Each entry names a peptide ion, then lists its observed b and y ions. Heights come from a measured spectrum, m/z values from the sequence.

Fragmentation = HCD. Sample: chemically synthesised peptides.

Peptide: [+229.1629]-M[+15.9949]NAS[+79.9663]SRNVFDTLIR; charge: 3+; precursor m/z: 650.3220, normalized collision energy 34
BEGIN PEAKS
m/z 175.119 I 58.98 "y1"
m/z 288.203 I 3.00 "y2"
m/z 377.206 I 2.00 "b1"
m/z 401.287 I 3.00 "y3"
m/z 491.249 I 2.00 "b2"
m/z 502.335 I 85.01 "y4"
m/z 562.286 I 2.00 "b3"
m/z 567.325 I 18.99 "y9++"
m/z 610.841 I 100.00 "y10++"
m/z 617.362 I 85.99 "y5"
m/z 724.316 I 5.00 "b10++"
m/z 764.430 I 16.00 "y6"
m/z 863.499 I 4.00 "y7"
m/z 977.541 I 9.00 "y8"
END PEAKS

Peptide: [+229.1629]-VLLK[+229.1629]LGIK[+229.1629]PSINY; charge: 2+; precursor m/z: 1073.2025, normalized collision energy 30
BEGIN PEAKS
m/z 329.239 I 15.00 "b1"
m/z 442.323 I 10.00 "b2"
m/z 555.407 I 11.00 "b3"
m/z 593.293 I 18.99 "y5"
m/z 777.060 I 100.00 "b8++"
m/z 796.003 I 5.00 "y10++"
m/z 852.545 I 9.00 "y11++"
m/z 869.102 I 18.99 "b10++"
m/z 909.087 I 14.00 "y12++"
m/z 912.665 I 20.00 "b4"
m/z 925.644 I 24.00 "b11++"
m/z 950.551 I 17.00 "y6"
m/z 982.666 I 37.99 "b12++"
m/z 1025.749 I 15.00 "b5"
m/z 1082.770 I 6.00 "b6"
m/z 1120.656 I 18.99 "y8"
m/z 1195.854 I 9.00 "b7"
m/z 1233.740 I 11.00 "y9"
m/z 1553.112 I 6.00 "b8"
END PEAKS

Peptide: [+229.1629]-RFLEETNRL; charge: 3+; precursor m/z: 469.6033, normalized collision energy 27
BEGIN PEAKS
m/z 132.102 I 22.98 "y1"
m/z 193.639 I 14.94 "b1++"
m/z 267.173 I 9.20 "b2++"
m/z 288.203 I 10.35 "y2"
m/z 323.716 I 9.20 "b3++"
m/z 388.237 I 51.71 "b4++"
m/z 402.246 I 20.69 "y3"
m/z 452.758 I 60.89 "b5++"
m/z 503.294 I 100.00 "y4"
m/z 560.303 I 45.96 "b7++"
m/z 632.336 I 75.87 "y5"
m/z 638.354 I 8.05 "b8++"
m/z 761.379 I 40.24 "y6"
m/z 874.463 I 10.35 "y7"
END PEAKS

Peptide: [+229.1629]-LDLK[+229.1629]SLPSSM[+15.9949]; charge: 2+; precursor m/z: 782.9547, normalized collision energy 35
BEGIN PEAKS
m/z 166.053 I 5.00 "y1"
m/z 253.085 I 10.00 "y2"
m/z 340.117 I 2.00 "y3"
m/z 343.254 I 13.00 "b1"
m/z 437.170 I 24.00 "y4"
m/z 458.281 I 37.99 "b2"
m/z 508.331 I 49.00 "b5++"
m/z 564.873 I 100.00 "b6++"
m/z 571.365 I 5.00 "b3"
m/z 613.400 I 10.00 "b7++"
m/z 656.916 I 25.00 "b8++"
m/z 700.432 I 18.01 "b9++"
m/z 928.623 I 6.00 "b4"
m/z 1015.655 I 14.00 "b5"
m/z 1107.628 I 3.00 "y8"
m/z 1128.739 I 15.00 "b6"
m/z 1222.655 I 2.00 "y9"
END PEAKS

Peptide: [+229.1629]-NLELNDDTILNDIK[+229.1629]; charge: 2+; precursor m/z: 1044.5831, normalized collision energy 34
BEGIN PEAKS
m/z 344.213 I 33.01 "b1"
m/z 376.276 I 52.00 "y1"
m/z 457.297 I 20.00 "b2"
m/z 489.360 I 100.00 "y2"
m/z 586.340 I 60.99 "b3"
m/z 604.387 I 22.00 "y3"
m/z 699.424 I 28.00 "b4"
m/z 718.430 I 25.00 "y4"
m/z 813.467 I 14.00 "b5"
m/z 831.514 I 29.00 "y5"
m/z 928.494 I 36.01 "b6"
m/z 944.598 I 21.00 "y6"
m/z 1043.521 I 37.01 "b7"
m/z 1045.646 I 38.99 "y7"
m/z 1144.568 I 14.00 "b8"
m/z 1160.672 I 15.00 "y8"
m/z 1257.652 I 17.00 "b9"
m/z 1370.736 I 13.00 "b10"
m/z 1389.742 I 15.00 "y10"
m/z 1502.826 I 18.01 "y11"
m/z 1599.806 I 18.01 "b12"
END PEAKS

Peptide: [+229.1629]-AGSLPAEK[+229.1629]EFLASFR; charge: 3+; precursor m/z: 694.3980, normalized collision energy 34
BEGIN PEAKS
m/z 120.081 I 32.01 "immonium F"
m/z 175.119 I 68.99 "y1"
m/z 301.207 I 30.00 "b1"
m/z 322.187 I 10.00 "y2"
m/z 358.229 I 14.00 "b2"
m/z 409.219 I 12.00 "y3"
m/z 445.261 I 62.99 "b3"
m/z 480.257 I 17.00 "y4"
m/z 558.345 I 100.00 "b4"
m/z 593.341 I 16.00 "y5"
m/z 606.871 I 27.00 "b8++"
m/z 613.858 I 42.99 "y8++"
m/z 655.398 I 9.00 "b5"
m/z 671.393 I 77.98 "b9++"
m/z 678.380 I 13.00 "y9++"
m/z 713.898 I 6.00 "y10++"
m/z 726.435 I 17.00 "b6"
m/z 740.409 I 37.01 "y6"
m/z 744.927 I 64.01 "b10++"
m/z 762.425 I 96.00 "y11++"
m/z 801.469 I 48.00 "b11++"
m/z 818.967 I 15.00 "y12++"
m/z 836.987 I 41.99 "b12++"
m/z 855.477 I 25.00 "b7"
m/z 862.483 I 11.00 "y13++"
m/z 869.452 I 20.00 "y7"
m/z 880.503 I 30.00 "b13++"
m/z 890.993 I 38.99 "y14++"
m/z 954.038 I 36.01 "b14++"
m/z 1226.709 I 8.00 "y8"
m/z 1355.752 I 5.00 "y9"
m/z 1426.789 I 7.00 "y10"
m/z 1523.842 I 33.01 "y11"
END PEAKS

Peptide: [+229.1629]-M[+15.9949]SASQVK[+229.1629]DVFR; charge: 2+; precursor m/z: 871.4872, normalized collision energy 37
BEGIN PEAKS
m/z 175.119 I 43.99 "y1"
m/z 322.187 I 5.00 "y2"
m/z 377.206 I 9.00 "b1"
m/z 421.256 I 100.00 "y3"
m/z 535.275 I 5.00 "b3"
m/z 536.283 I 9.00 "y4"
m/z 560.837 I 8.00 "y7++"
m/z 639.872 I 15.00 "y9++"
m/z 661.363 I 7.00 "b8++"
m/z 683.388 I 10.00 "y10++"
m/z 710.897 I 6.00 "b9++"
m/z 893.541 I 11.00 "y5"
m/z 992.609 I 6.00 "y6"
m/z 1120.668 I 8.00 "y7"
m/z 1207.700 I 17.00 "y8"
m/z 1278.737 I 25.00 "y9"
m/z 1321.719 I 5.00 "b8"
m/z 1365.769 I 28.00 "y10"
END PEAKS

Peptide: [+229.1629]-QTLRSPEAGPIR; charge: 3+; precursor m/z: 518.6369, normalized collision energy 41
BEGIN PEAKS
m/z 175.119 I 77.00 "y1"
m/z 193.132 I 2.00 "y3++"
m/z 288.203 I 2.00 "y2"
m/z 358.229 I 24.00 "b1"
m/z 364.734 I 31.01 "b4++"
m/z 370.208 I 7.00 "y7++"
m/z 385.256 I 7.00 "y3"
m/z 408.250 I 7.00 "b5++"
m/z 442.277 I 20.00 "y4"
m/z 456.777 I 1.00 "b6++"
m/z 459.276 I 41.99 "b2"
m/z 491.775 I 2.00 "y9++"
m/z 513.314 I 60.01 "y5"
m/z 521.298 I 36.01 "b7++"
m/z 548.317 I 4.00 "y10++"
m/z 556.817 I 17.00 "b8++"
m/z 572.361 I 18.99 "b3"
m/z 585.327 I 100.00 "b9++"
m/z 598.841 I 7.00 "y11++"
m/z 633.854 I 16.00 "b10++"
m/z 642.357 I 20.00 "y6"
m/z 690.396 I 9.00 "b11++"
m/z 728.462 I 1.00 "b4"
m/z 739.410 I 43.99 "y7"
m/z 826.442 I 26.00 "y8"
m/z 1041.589 I 1.00 "b7"
m/z 1112.626 I 1.00 "b8"
m/z 1169.648 I 6.00 "b9"
m/z 1196.675 I 2.00 "y11"
END PEAKS

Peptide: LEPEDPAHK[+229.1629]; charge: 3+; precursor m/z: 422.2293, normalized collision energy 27
BEGIN PEAKS
m/z 243.134 I 16.00 "b2"
m/z 257.171 I 14.00 "y2++"
m/z 292.690 I 2.00 "y3++"
m/z 341.216 I 29.00 "y4++"
m/z 376.276 I 11.00 "y1"
m/z 398.729 I 18.99 "y5++"
m/z 463.251 I 8.00 "y6++"
m/z 511.777 I 100.00 "y7++"
m/z 513.335 I 7.00 "y2"
m/z 576.298 I 2.00 "y8++"
m/z 584.372 I 2.00 "y3"
m/z 681.424 I 8.00 "y4"
m/z 796.451 I 2.00 "y5"
END PEAKS

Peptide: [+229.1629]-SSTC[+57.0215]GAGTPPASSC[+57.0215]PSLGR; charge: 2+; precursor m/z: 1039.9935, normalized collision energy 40
BEGIN PEAKS
m/z 175.119 I 31.01 "y1"
m/z 232.140 I 9.00 "y2"
m/z 317.202 I 32.01 "b1"
m/z 345.224 I 7.00 "y3"
m/z 404.234 I 31.01 "b2"
m/z 432.257 I 5.00 "y4"
m/z 505.282 I 22.00 "b3"
m/z 529.309 I 42.99 "y5"
m/z 564.777 I 5.00 "y11++"
m/z 665.313 I 22.00 "b4"
m/z 689.340 I 10.00 "y6"
m/z 722.334 I 40.99 "b5"
m/z 776.372 I 13.00 "y7"
m/z 793.371 I 37.01 "b6"
m/z 850.393 I 62.99 "b7"
m/z 863.404 I 15.00 "y8"
m/z 934.441 I 13.00 "y9"
m/z 951.440 I 60.01 "b8"
m/z 1128.547 I 100.00 "y11"
m/z 1229.594 I 6.00 "y12"
m/z 1286.616 I 22.00 "y13"
m/z 1357.653 I 6.00 "y14"
m/z 1414.674 I 16.00 "y15"
m/z 1574.705 I 10.00 "y16"
m/z 1675.753 I 7.00 "y17"
m/z 1762.785 I 9.00 "y18"
m/z 1904.868 I 8.00 "b18"
END PEAKS

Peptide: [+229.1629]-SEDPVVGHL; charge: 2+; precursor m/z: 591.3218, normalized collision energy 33
BEGIN PEAKS
m/z 269.161 I 47.00 "y2"
m/z 317.202 I 3.00 "b1"
m/z 326.182 I 42.99 "y3"
m/z 425.251 I 21.00 "y4"
m/z 446.245 I 5.00 "b2"
m/z 525.775 I 26.00 "b8++"
m/z 561.272 I 100.00 "b3"
m/z 621.372 I 27.00 "y6"
m/z 658.325 I 13.00 "b4"
m/z 757.393 I 48.00 "b5"
m/z 856.461 I 38.99 "b6"
m/z 913.483 I 64.99 "b7"
END PEAKS

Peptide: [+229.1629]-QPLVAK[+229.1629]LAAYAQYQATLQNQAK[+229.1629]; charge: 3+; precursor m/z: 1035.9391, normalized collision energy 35
BEGIN PEAKS
m/z 358.229 I 100.00 "b1"
m/z 376.276 I 62.50 "y1"
m/z 447.313 I 34.38 "y2"
m/z 455.282 I 4.69 "b2"
m/z 548.368 I 21.88 "b6++"
m/z 568.366 I 14.06 "b3"
m/z 575.371 I 18.75 "y3"
m/z 604.910 I 20.31 "b7++"
m/z 640.429 I 40.62 "b8++"
m/z 667.434 I 15.62 "b4"
m/z 675.947 I 39.06 "b9++"
m/z 689.414 I 43.75 "y4"
m/z 757.479 I 40.62 "b10++"
m/z 792.997 I 35.94 "b11++"
m/z 817.473 I 37.50 "y5"
m/z 857.027 I 50.00 "b12++"
m/z 930.557 I 29.69 "y6"
m/z 938.558 I 26.56 "b13++"
m/z 1002.588 I 25.00 "b14++"
m/z 1031.605 I 34.38 "y7"
m/z 1038.106 I 15.62 "b15++"
m/z 1088.630 I 10.94 "b16++"
m/z 1095.729 I 9.38 "b6"
m/z 1102.642 I 34.38 "y8"
m/z 1208.813 I 6.25 "b7"
m/z 1220.192 I 4.69 "y18++"
m/z 1230.700 I 20.31 "y9"
m/z 1269.726 I 3.12 "y19++"
m/z 1279.850 I 9.38 "b8"
m/z 1350.887 I 9.38 "b9"
m/z 1365.771 I 4.69 "b21++"
m/z 1374.794 I 23.44 "y21++"
m/z 1393.764 I 21.88 "y10"
m/z 1513.951 I 9.38 "b10"
m/z 1521.822 I 9.38 "y11"
m/z 1584.988 I 3.12 "b11"
m/z 1592.859 I 10.94 "y12"
m/z 1713.046 I 4.69 "b12"
m/z 1755.923 I 6.25 "y13"
m/z 1897.997 I 6.25 "y15"
END PEAKS